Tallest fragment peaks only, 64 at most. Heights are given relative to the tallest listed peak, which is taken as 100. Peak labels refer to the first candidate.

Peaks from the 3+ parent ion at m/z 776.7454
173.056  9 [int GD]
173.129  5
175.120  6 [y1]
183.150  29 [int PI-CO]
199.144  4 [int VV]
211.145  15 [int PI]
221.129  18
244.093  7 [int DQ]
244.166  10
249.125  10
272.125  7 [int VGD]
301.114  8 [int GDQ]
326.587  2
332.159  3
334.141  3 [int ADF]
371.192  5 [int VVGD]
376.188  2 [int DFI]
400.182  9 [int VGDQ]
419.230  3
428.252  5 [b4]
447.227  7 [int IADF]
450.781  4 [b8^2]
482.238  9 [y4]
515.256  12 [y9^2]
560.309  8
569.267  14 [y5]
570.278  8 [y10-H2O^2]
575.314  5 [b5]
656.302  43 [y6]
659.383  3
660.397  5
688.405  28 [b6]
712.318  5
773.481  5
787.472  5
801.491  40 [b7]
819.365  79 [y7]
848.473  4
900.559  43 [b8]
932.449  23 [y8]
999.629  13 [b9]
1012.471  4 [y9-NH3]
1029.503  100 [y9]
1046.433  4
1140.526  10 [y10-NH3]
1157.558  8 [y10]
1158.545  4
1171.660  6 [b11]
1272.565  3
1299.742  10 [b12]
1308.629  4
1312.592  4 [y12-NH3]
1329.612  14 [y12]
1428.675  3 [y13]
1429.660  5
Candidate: KIADFIIVVGDQPIYSSGYSR
Certainty: about even
Alternative assignments: KIADFLIVVGDQPIYSSGYSR (about even)
Leucine and isoleucine cannot be told apart here.

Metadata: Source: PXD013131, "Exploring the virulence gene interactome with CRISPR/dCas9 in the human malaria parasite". Species: Plasmodium falciparum 3D7. Sample details: strain: 3D7. Proteins were cut into peptides with trypsin. Acquired on Q Exactive HF-X with HCD.